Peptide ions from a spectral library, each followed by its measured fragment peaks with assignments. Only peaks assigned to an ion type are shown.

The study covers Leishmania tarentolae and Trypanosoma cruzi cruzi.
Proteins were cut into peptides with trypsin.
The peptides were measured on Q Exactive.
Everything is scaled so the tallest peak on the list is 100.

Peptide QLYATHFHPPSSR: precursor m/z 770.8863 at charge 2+
mass_to_charge 110.071, i 8, ann Imm-H;
mass_to_charge 136.076, i 9, ann Imm-Y;
mass_to_charge 175.119, i 13, ann y1;
mass_to_charge 214.154, i 16, ann a2;
mass_to_charge 242.149, i 11, ann b2;
mass_to_charge 446.237, i 15, ann y4;
mass_to_charge 543.287, i 100, ann y5;
mass_to_charge 650.317, i 14, ann y11^2;
mass_to_charge 680.342, i 34, ann y6;
mass_to_charge 697.331, i 10, ann b6-NH3;
mass_to_charge 761.874, i 16, ann precursor-H2O^2;
mass_to_charge 762.379, i 55, ann precursor-NH3^2;
mass_to_charge 827.413, i 25, ann y7;
mass_to_charge 964.470, i 22, ann y8;
mass_to_charge 981.456, i 16, ann b8-NH3;
mass_to_charge 1065.519, i 15, ann y9
How sure: very strong, 99%

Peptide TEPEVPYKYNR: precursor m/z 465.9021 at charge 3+
mass_to_charge 102.055, i 16, ann Imm-E;
mass_to_charge 136.076, i 17, ann Imm-Y;
mass_to_charge 158.093, i 4, ann y1-NH3;
mass_to_charge 175.120, i 6, ann y1;
mass_to_charge 199.108, i 28, ann EP-CO internal;
mass_to_charge 203.103, i 71, ann a2;
mass_to_charge 227.102, i 90, ann EP internal;
mass_to_charge 231.096, i 16, ann b2;
mass_to_charge 233.128, i 6, ann PY-CO internal;
mass_to_charge 261.123, i 4, ann PY internal;
mass_to_charge 326.171, i 23, ann PEV internal;
mass_to_charge 389.205, i 15, ann y9^3;
mass_to_charge 420.721, i 45, ann y6^2;
mass_to_charge 452.222, i 15, ann y3;
mass_to_charge 470.259, i 17, ann y7^2;
mass_to_charge 488.282, i 5, ann VPYK internal;
mass_to_charge 580.321, i 10, ann y4;
mass_to_charge 583.300, i 27, ann y9^2;
mass_to_charge 743.381, i 13, ann y5;
mass_to_charge 823.407, i 6, ann y6-NH3;
mass_to_charge 840.436, i 100, ann y6;
mass_to_charge 939.495, i 15, ann y7;
mass_to_charge 1068.538, i 10, ann y8
How sure: very strong, 99%